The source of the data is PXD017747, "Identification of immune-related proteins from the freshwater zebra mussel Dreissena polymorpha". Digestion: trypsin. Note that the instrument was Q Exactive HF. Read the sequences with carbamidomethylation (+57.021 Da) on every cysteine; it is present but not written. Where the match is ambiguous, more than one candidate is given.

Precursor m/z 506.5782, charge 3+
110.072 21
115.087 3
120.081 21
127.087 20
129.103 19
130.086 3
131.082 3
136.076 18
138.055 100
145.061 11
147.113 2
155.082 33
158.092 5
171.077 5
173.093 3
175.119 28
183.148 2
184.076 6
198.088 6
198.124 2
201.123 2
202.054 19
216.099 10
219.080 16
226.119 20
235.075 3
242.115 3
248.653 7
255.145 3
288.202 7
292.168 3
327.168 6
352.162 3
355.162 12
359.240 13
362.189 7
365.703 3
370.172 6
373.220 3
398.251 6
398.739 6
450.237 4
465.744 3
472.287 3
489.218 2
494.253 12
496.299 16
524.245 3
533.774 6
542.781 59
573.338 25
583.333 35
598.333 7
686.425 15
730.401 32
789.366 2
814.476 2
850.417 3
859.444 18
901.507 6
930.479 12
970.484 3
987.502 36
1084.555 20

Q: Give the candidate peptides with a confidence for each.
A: AM(+15.99)SGAPGAEFSHALR
How sure: 99%

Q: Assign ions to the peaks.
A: 110.07 [H immonium], 120.08 [F immonium], 145.06 [int(SG)], 155.08 [b2-CH4SO], 158.09 [y1-NH3], 175.12 [y1], 198.09 [int(SGA-H2O)], 216.10 [int(SGA)], 219.08 [b2], 226.12 [int(GAP)], 235.08 [int(M(+15.99)S)], 242.12 [b3-CH4SO], 248.65 [y4²⁺], 288.20 [y2], 292.17 [y5²⁺], 355.16 [int(PGAE)], 359.24 [y3], 365.70 [y6²⁺], 370.17 [b5-CH4SO], 465.74 [y8²⁺], 494.25 [y9²⁺], 496.30 [y4], 524.25 [b7-CH4SO], 533.77 [y10-H2O²⁺], 542.78 [y10²⁺], 583.33 [y5], 730.40 [y6], 859.44 [y7], 930.48 [y8], 970.48 [y9-NH3], 987.50 [y9], 1084.56 [y10]

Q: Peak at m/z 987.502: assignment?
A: m/z 987.502 is identified as y9, representing the last 9 residues (GAEFSHALR), charge 1+.

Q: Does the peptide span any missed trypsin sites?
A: No.

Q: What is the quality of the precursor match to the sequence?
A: m/z calculated: 506.5770. Resulting error: +2.3 ppm.